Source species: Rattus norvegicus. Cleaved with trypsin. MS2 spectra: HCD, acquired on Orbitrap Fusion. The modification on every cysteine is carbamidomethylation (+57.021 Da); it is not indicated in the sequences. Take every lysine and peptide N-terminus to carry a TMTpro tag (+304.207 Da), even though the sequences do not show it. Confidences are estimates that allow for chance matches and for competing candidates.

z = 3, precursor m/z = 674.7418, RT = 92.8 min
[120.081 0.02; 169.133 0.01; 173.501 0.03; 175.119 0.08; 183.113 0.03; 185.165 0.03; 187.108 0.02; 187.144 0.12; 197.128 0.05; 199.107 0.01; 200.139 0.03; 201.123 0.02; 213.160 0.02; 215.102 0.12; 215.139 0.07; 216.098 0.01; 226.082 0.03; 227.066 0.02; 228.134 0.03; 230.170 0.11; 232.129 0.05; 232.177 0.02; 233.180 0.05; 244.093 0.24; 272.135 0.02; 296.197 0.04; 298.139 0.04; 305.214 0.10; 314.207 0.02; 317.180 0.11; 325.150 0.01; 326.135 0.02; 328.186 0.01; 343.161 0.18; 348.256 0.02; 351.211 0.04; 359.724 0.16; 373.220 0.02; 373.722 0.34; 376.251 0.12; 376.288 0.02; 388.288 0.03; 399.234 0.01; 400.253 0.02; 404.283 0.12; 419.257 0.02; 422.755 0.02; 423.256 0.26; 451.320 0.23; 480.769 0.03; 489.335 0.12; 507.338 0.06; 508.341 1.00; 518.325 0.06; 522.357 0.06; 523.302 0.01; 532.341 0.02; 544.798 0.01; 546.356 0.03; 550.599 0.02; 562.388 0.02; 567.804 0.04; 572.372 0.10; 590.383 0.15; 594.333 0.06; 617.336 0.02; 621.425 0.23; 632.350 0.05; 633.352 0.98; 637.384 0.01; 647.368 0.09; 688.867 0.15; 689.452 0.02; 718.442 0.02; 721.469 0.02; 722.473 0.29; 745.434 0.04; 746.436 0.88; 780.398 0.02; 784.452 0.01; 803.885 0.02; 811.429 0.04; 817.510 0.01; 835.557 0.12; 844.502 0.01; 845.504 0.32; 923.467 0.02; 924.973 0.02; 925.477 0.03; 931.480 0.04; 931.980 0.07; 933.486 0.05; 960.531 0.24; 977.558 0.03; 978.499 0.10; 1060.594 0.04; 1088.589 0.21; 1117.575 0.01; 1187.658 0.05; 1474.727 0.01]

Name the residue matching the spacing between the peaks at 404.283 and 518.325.
The interval measures 114.042 and matches asparagine (N), residue mass 114.043.

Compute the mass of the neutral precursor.
2021.204 Da [(m/z − 1.00728) × 3].

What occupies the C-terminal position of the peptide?
K (lysine).

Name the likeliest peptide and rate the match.
* VNDIVDQVITIGK	0.99

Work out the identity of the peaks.
185.17	internal IV-CO
187.11	internal VD-CO
187.14	internal IT-CO
197.13	internal IT-H2O
200.14	internal QV-CO
213.16	internal IV
215.10	internal VD
215.14	internal IT
216.10	internal DQ-CO
228.13	internal QV
244.09	internal DQ
296.20	internal VIT-H2O
305.21	tag ion
314.21	internal VIT
328.19	internal DIV
343.16	internal NDI
376.29	a_1
404.28	b_1
451.32	y_1
508.34	y_2
518.33	b_2
621.43	y_3
633.35	b_3
718.44	a_4
722.47	y_4
746.44	b_4
817.51	a_5
835.56	y_5
845.50	b_5
960.53	b_6
1060.59	a_7
1088.59	b_7
1187.66	b_8
Probably mixed in: NLDIERPTYTNLNR [z=3] - y_1 175.12, b_2 532.34, y_5 617.34, b_3 647.37, y_6 780.40, y_8 978.50